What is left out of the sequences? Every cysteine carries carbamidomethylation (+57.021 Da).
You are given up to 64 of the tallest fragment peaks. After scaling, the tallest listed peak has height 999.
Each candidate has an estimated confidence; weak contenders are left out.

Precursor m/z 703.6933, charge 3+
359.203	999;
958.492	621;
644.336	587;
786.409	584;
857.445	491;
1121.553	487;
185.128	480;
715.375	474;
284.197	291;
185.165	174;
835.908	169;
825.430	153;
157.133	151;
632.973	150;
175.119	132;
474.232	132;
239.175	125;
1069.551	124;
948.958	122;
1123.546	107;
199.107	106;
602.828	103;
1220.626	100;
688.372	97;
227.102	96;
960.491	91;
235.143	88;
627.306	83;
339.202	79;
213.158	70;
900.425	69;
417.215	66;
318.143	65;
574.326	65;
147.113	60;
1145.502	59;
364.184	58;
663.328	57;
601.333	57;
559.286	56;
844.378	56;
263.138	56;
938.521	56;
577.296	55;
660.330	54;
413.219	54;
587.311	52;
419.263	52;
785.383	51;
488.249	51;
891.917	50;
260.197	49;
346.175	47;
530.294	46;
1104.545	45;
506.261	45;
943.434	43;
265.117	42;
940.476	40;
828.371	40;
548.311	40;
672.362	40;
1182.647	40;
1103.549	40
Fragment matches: 175.119 (y1), 574.326 (y5), 688.372 (y6), 825.430 (y7), 413.219 (y7 2+), 938.521 (y8), 1069.551 (y9), 1182.647 (y10), 785.383 (y13 2+), 835.908 (y14 2+), 900.425 (y15 2+), 948.958 (y16 2+), 632.973 (y16 3+), 213.158 (b2), 891.917 (y15-NH3 2+), 185.165 (a2)
Top hit: IVPETEEEIMLHNTAVQR (0.99)
Calculated mass: 2108.0572 Da; Mass error: +0.4 ppm; Bond coverage: 11 of 17; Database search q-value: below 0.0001; Organism: Bacillus atrophaeus
Likely also present: LAVYTAAAGIDPSR, 2+, precursor 702.88. Ions: 185.128 (b2), 284.197 (b3), 359.203 (y3), 474.232 (y4), 548.311 (b5), 587.311 (y5), 644.336 (y6), 715.375 (y7), 786.409 (y8), 857.445 (y9), 958.492 (y10), 1121.553 (y11), 1220.626 (y12)

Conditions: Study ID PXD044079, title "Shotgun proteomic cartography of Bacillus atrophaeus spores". The sample was taken from Bacillus atrophaeus ATCC 9372. Conditions of this sample: strain: ATCC 9372; material: spores; extract: SDS-PAGE single band, trypsin digest. Proteins were digested with trypsin. Instrument | Q Exactive HF.